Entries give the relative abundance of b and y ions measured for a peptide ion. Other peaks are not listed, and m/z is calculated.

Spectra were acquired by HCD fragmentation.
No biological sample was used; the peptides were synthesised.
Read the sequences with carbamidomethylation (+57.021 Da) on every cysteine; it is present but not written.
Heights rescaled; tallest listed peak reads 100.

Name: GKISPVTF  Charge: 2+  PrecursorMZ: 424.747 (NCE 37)
166.086 100 y1
186.124 22 b2
193.624 1 b4²⁺
242.150 4 b5²⁺
267.134 43 y2
299.208 10 b3
386.240 31 b4
463.255 2 y4
483.293 14 b5
582.361 8 b6
683.409 1 b7

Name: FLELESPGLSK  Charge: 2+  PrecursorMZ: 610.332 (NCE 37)
147.113 6 y1
234.145 19 y2
251.155 2 y5²⁺
261.160 48 b2
347.229 10 y3
390.202 18 b3
404.250 10 y4
501.303 100 y5
503.286 1 b4
588.335 42 y6
717.378 22 y7
830.462 28 y8
959.504 38 y9
1072.589 5 y10

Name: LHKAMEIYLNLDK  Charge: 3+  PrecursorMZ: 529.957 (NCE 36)
147.113 53 y1
251.150 74 b2
262.140 78 y2
355.686 14 b6²⁺
375.224 57 y3
379.245 13 b3
412.228 9 b7²⁺
450.282 20 b4
489.267 99 y4
493.760 4 b8²⁺
504.274 9 y8²⁺
581.323 12 b5
602.351 99 y5
710.365 63 b6
765.414 100 y6
823.449 22 b7
878.498 19 y7
986.513 9 b8
1209.618 6 y10